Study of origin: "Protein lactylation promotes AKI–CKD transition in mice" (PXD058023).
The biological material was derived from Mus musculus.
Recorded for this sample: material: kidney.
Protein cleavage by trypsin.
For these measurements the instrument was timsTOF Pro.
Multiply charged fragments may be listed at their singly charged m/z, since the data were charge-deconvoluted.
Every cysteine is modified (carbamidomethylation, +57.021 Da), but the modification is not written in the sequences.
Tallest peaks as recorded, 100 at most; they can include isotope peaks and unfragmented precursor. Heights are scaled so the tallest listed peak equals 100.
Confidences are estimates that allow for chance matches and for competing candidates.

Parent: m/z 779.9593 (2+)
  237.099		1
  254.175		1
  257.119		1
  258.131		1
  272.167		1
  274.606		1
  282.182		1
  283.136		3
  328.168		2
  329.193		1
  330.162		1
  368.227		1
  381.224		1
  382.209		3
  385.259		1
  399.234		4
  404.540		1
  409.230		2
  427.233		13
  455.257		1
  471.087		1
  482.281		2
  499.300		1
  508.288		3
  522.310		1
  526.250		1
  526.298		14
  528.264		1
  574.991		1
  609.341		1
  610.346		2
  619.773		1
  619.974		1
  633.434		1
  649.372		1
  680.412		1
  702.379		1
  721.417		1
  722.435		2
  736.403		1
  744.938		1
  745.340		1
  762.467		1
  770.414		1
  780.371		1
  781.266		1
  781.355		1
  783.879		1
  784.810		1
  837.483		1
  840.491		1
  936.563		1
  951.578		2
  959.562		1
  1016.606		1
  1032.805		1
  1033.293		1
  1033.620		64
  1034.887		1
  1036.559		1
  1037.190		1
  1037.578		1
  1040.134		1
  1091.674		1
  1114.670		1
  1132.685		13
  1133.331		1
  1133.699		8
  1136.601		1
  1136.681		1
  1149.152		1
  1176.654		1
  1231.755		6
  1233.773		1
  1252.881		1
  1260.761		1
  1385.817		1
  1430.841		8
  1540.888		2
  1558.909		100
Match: AGAGAVVPK[+86.0368]LSHLPR 40%; else other 60%
Explained peaks:
ion	m/z
y3	385.26
y4	522.31
y5	609.34
y6	722.44
y7	936.56
y8	1033.62
y9	1132.69
y10	1231.76
y12 2+	680.41
y13	1430.84
b5	328.17
b6	427.23
b7	526.30
b9	837.48
y3-NH3	368.23
y8-NH3	1016.61
y9-H2O	1114.67
b7-H2O	508.29
a6	399.23
prec	1558.91
internal PK[+86.0368]LSH	649.37